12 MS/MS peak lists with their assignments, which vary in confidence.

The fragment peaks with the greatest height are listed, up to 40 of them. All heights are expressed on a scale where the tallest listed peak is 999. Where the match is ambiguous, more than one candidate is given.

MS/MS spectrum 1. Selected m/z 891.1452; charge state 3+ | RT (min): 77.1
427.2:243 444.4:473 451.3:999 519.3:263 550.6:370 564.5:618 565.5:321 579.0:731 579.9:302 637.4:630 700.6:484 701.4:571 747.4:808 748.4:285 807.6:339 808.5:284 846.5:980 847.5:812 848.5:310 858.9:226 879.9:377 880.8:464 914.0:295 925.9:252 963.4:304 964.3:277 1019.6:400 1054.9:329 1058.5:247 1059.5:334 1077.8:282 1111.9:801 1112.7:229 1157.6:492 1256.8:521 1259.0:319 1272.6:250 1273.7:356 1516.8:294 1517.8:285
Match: none found

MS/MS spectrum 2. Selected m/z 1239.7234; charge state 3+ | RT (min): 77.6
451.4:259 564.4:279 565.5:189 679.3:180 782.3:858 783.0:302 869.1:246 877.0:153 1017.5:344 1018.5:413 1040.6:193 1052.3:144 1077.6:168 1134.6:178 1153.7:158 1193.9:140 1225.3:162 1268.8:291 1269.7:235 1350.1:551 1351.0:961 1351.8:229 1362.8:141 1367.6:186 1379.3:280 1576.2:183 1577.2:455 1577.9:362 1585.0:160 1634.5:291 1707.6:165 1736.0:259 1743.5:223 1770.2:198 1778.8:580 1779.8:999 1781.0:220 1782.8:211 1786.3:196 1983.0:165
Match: [+304.2071]-MK[+304.2071]GEVDVSLANVEGDLK[+304.2071]GPALDIK[+304.2071] picked at isotope +2
Conf.: 90%
Ions assigned: 451.4 -> y1 | 564.4 -> y2 | 679.3 -> y3 | 1017.5 -> y7 | 782.3 -> y9++ | 1153.7 -> b5 | 1268.8 -> b6 | 877.0 -> b11++ | 1350.1 -> b17++ | 1576.2 -> b22++ | 1736.0 -> b11-NH3 | 1269.7 -> b6 isotope

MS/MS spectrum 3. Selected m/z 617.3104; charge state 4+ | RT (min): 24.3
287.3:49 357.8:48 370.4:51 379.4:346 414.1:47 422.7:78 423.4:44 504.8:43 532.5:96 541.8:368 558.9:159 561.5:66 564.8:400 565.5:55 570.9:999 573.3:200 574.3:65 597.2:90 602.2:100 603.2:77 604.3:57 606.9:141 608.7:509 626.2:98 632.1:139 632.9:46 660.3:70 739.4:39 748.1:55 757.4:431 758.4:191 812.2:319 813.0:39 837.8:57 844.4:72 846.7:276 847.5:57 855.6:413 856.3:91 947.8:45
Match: [+304.2071]-QSLGHGQHGSGSGQSPSPSR[+0.9840]GR
Conf.: 35%
Ions assigned: 573.3 -> y5 | 287.3 -> y5++ | 660.3 -> y6 | 757.4 -> y7 | 379.4 -> y7++ | 844.4 -> y8 | 422.7 -> y8++ | 558.9 -> y11++ | 748.1 -> b13++ | 812.2 -> b14++ | 541.8 -> b14+++ | 855.6 -> b15++ | 570.9 -> b15+++ | 947.8 -> b17++ | 632.1 -> b17+++ | 846.7 -> b15-H2O++ | 574.3 -> y5 isotope | 758.4 -> y7 isotope

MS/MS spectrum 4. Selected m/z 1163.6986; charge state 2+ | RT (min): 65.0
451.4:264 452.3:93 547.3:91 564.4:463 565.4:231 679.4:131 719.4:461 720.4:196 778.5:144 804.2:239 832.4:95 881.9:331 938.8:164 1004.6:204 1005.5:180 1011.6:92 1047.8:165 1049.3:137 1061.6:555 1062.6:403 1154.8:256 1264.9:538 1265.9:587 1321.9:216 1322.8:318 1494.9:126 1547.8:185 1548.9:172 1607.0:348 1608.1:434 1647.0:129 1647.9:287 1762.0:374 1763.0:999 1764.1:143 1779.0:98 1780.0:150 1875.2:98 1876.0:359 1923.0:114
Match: [+304.2071]-LEGDLK[+304.2071]GPEVDIK[+304.2071] picked at isotope +1
Conf.: 99%
Ions assigned: 451.4 -> y1 | 564.4 -> y2 | 679.4 -> y3 | 778.5 -> y4 | 1004.6 -> y6 | 1061.6 -> y7 | 1607.0 -> y9 | 804.2 -> y9++ | 1779.0 -> y11 | 547.3 -> b2 | 719.4 -> b4 | 832.4 -> b5 | 1264.9 -> b6 | 1321.9 -> b7 | 1547.8 -> b9 | 1647.0 -> b10 | 1762.0 -> b11 | 1875.2 -> b12 | 452.3 -> y1 isotope | 565.4 -> y2 isotope | 720.4 -> b4 isotope | 1062.6 -> y7 isotope | 1548.9 -> b9 isotope | 1608.1 -> y9 isotope

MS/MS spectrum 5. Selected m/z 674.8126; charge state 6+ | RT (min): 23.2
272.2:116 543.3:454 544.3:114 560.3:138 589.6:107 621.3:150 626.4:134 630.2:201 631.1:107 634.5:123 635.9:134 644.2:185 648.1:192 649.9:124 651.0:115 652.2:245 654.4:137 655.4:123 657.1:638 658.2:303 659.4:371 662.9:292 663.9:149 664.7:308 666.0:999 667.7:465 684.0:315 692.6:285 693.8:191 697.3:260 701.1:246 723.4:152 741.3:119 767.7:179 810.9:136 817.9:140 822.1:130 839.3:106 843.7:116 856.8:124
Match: [+304.2071]-HGSSSGSSSSYGQHGSGSRQSLGHGQHGSGSGQ[+0.9840]SPSPSR picked at isotope +1
Conf.: 35%
Lower-ranked matches: [+304.2071]-HGSSSGSSSSYGQHGSGSRQSLGHGQ[+0.9840]HGSGSGQSPSPSR picked at isotope +1 15%; [+304.2071]-HGSSSGSSSSYGQHGSGSRQ[+0.9840]SLGHGQHGSGSGQSPSPSR picked at isotope +1 10%; [+304.2071]-HGSSSGSSSSYGQ[+0.9840]HGSGSRQSLGHGQHGSGSGQSPSPSR picked at isotope +1 10%
Ions assigned, assuming the first: 543.3 -> y5 | 272.2 -> y5++ | 630.2 -> y6 | 621.3 -> y13++ | 810.9 -> y17++ | 664.7 -> b11++ | 544.3 -> y5 isotope | 631.1 -> y6 isotope

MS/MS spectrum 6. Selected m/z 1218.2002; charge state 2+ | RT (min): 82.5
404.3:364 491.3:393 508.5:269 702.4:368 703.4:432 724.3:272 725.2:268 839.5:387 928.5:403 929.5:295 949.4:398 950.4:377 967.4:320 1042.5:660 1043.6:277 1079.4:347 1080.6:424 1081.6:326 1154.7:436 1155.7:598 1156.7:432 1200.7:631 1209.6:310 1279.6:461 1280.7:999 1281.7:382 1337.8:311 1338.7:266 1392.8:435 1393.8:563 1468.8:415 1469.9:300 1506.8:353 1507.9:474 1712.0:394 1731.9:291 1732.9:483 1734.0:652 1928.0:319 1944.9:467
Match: [+304.2071]-VSPN[+0.9840]PELLSLLQNSEGK[+304.2071] picked at isotope +1
Conf.: 45%
Lower-ranked matches: [+304.2071]-VSPNPELLSLLQN[+0.9840]SEGK[+304.2071] picked at isotope +1 35%; [+304.2071]-VSPNPELLSLLQNSEGK[+304.2071] picked at isotope +2 5%
The 1 Da shift has two readings: isotope or deamidation.
Ions assigned, assuming the first: 508.5 -> y2 | 724.3 -> y4 | 1279.6 -> y9 | 1392.8 -> y10 | 1731.9 -> y13 | 404.3 -> b1 | 491.3 -> b2 | 703.4 -> b4 | 929.5 -> b6 | 1042.5 -> b7 | 1155.7 -> b8 | 1468.8 -> b11 | 1337.8 -> b10-H2O | 1043.6 -> b7 isotope | 1156.7 -> b8 isotope | 1469.9 -> b11 isotope

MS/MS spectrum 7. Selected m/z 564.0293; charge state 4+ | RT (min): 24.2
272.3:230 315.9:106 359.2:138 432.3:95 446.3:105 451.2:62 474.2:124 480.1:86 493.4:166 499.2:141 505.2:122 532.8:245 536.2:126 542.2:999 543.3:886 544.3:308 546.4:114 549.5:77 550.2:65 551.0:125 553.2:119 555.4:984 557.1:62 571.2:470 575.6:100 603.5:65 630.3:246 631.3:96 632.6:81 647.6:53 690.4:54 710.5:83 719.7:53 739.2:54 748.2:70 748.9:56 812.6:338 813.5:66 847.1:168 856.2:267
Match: [+304.2071]-QSLGHGQ[+0.9840]HGSGSGQSPSPSR
Conf.: 40%
Lower-ranked matches: [+304.2071]-QSLGHGQHGSGSGQ[+0.9840]SPSPSR 30%; [+304.2071]-Q[+0.9840]SLGHGQHGSGSGQSPSPSR 20%
These differ only in where the modification sits.
Ions assigned, assuming the first: 359.2 -> y3 | 446.3 -> y4 | 272.3 -> y5++ | 630.3 -> y6 | 315.9 -> y6++ | 480.1 -> y10++ | 690.4 -> b4 | 719.7 -> b12++ | 812.6 -> b14++ | 542.2 -> b14+++ | 856.2 -> b15++ | 571.2 -> b15+++ | 603.5 -> b16+++ | 632.6 -> b17+++ | 847.1 -> b15-H2O++ | 631.3 -> y6 isotope

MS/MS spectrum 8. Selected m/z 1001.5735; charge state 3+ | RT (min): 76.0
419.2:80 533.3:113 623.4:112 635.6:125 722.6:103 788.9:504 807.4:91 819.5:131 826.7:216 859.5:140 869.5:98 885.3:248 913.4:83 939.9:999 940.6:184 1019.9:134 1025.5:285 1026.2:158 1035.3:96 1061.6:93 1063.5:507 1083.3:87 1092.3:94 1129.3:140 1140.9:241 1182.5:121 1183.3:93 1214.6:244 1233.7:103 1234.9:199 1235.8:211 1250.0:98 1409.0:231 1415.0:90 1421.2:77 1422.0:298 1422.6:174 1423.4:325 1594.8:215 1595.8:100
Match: [+304.2071]-LDSAQLEGDLSLADK[+304.2071]DVTAK[+304.2071] picked at isotope +1
Conf.: 90%
Ions assigned: 623.4 -> y3 | 722.6 -> y4 | 419.2 -> y5++ | 635.6 -> y6++ | 885.3 -> y11++ | 1092.3 -> y15++ | 533.3 -> b2 | 1061.6 -> b7 | 1233.7 -> b9 | 1140.9 -> b16++ | 788.9 -> y17-H2O+++ | 1083.3 -> b15++ or y15-H2O++

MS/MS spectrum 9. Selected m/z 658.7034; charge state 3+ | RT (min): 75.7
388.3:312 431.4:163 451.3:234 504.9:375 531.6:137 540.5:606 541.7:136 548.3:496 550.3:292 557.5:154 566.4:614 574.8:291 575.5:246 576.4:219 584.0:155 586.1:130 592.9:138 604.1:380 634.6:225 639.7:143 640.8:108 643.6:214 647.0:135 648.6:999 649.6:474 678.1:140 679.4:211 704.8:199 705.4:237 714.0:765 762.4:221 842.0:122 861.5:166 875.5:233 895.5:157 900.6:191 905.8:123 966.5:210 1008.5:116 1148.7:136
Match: [+304.2071]-SLNNQFAS[-18.0106]FIDK[+304.2071]
Conf.: 90%
Ions assigned: 451.3 -> y1 | 566.4 -> y2 | 679.4 -> y3 | 895.5 -> y5 | 966.5 -> y6 | 557.5 -> y7++ | 861.5 -> b5 | 431.4 -> b5++ | 1008.5 -> b6 | 504.9 -> b6++ | 540.5 -> b7++ | 1148.7 -> b8 | 574.8 -> b8++ | 648.6 -> b9++ | 704.8 -> b10++ | 762.4 -> b11++ | 548.3 -> y2-H2O or y7-H2O++

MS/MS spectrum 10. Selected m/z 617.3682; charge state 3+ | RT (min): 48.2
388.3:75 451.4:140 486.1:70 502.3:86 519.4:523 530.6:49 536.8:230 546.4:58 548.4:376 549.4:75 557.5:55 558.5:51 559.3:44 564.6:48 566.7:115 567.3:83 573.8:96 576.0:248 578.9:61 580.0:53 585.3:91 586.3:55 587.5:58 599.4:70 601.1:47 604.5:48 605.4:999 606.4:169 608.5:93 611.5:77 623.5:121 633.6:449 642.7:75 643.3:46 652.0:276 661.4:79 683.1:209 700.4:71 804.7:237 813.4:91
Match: LEGGEVDLK[+304.2071]GPK[+304.2071]
Conf.: 99%
Ions assigned: 451.4 -> y1 | 548.4 -> y2 | 605.4 -> y3 | 519.4 -> y4++ | 576.0 -> y5++ | 633.6 -> y6++ | 683.1 -> y7++ | 804.7 -> y10++ | 536.8 -> y10+++ | 585.3 -> b6 | 700.4 -> b7 | 813.4 -> b8 | 623.5 -> b9++ | 652.0 -> b10++ | 567.3 -> b6-H2O | 549.4 -> y2 isotope | 606.4 -> y3 isotope

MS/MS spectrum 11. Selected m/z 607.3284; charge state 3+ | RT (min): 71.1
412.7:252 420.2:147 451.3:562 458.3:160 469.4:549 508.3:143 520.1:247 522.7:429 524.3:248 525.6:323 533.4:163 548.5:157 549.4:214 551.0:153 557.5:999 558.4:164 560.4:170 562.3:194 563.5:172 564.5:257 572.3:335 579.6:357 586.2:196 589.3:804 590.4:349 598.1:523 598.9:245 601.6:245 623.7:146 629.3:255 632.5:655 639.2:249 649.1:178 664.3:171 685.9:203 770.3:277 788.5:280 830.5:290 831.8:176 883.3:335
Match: [+304.2071]-N[+0.9840]HPGLLLMDTTFR
Conf.: 98%
Ions assigned: 524.3 -> y4 | 639.2 -> y5 | 770.3 -> y6 | 883.3 -> y7 | 632.5 -> y11++ | 420.2 -> b1 | 412.7 -> b5++ | 469.4 -> b6++ | 525.6 -> b7++ | 649.1 -> b9++ | 601.6 -> parent-H2O+++

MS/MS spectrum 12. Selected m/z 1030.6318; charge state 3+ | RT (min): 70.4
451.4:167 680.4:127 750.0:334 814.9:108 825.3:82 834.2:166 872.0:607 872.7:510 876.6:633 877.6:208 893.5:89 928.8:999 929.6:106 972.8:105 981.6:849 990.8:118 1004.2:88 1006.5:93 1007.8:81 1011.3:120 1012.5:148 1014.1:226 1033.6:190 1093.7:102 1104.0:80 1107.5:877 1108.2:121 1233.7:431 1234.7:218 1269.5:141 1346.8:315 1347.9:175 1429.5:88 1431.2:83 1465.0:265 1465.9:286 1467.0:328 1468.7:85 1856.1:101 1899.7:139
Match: [+304.2071]-TLK[+304.2071]K[+304.2071]DEDIPLFPVQTK[+304.2071] picked at isotope +1
Conf.: 99%
Ions assigned: 451.4 -> y1 | 680.4 -> y3 | 876.6 -> y5 | 1233.7 -> y8 | 1346.8 -> y9 | 750.0 -> b5++ | 814.9 -> b6++ | 872.0 -> b7++ | 1856.1 -> b8 | 928.8 -> b8++ | 1033.6 -> b10++ | 1107.5 -> b11++ | 1269.5 -> b14++ | 1006.5 -> y6-NH3 | 877.6 -> y5 isotope | 1234.7 -> y8 isotope | 1347.9 -> y9 isotope

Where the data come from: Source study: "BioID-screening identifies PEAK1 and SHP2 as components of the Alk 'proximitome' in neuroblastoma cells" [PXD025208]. organism=Homo sapiens. The peptides come from proteins digested with trypsin. Instrument = Orbitrap Fusion Lumos; fragmentation = CID. Low-resolution MS/MS; allow 0.5 m/z on fragment masses.